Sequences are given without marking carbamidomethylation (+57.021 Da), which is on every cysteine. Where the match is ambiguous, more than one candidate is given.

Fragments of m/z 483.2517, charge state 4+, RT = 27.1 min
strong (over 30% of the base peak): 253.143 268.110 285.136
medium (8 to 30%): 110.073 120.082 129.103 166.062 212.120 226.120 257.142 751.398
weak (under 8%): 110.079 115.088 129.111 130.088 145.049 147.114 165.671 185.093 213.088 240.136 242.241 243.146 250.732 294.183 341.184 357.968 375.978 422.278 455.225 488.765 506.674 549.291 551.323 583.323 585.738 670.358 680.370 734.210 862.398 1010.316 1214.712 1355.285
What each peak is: y1 at 147.114 | y2 at 294.183 | y3 at 422.278 | y4 at 551.323 | y5 at 680.370 | y6 at 751.398 | y8(2+) at 488.765 | y14(3+) at 549.291 | b2 at 285.136 | y1-18 at 129.103 | y1-17 at 130.088 | a2 at 257.142 | int. SP at 185.093 | int. PD at 213.088 | int. PQ at 226.120 | int. KN at 243.146 | int. PDK at 341.184 | int. PDKN at 455.225 | int. PDKNK at 583.323 | int. PDKNKS at 670.358 | imm H at 110.073 | imm F at 120.082
Proposed sequence: FHPDKNKSPQAEEKFK
Certainty: 0.99
PTMs: none; Formula: C87H132N24O26; Explained intensity: 54%; Cleavages seen: 8 of 15; From protein: DnaJ homolog subfamily B member 4 (DNAJB4, Q9UDY4)

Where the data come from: The sample originates from Homo sapiens. Peptides were produced with trypsin as the protease. For these spectra the fragmentation method was HCD.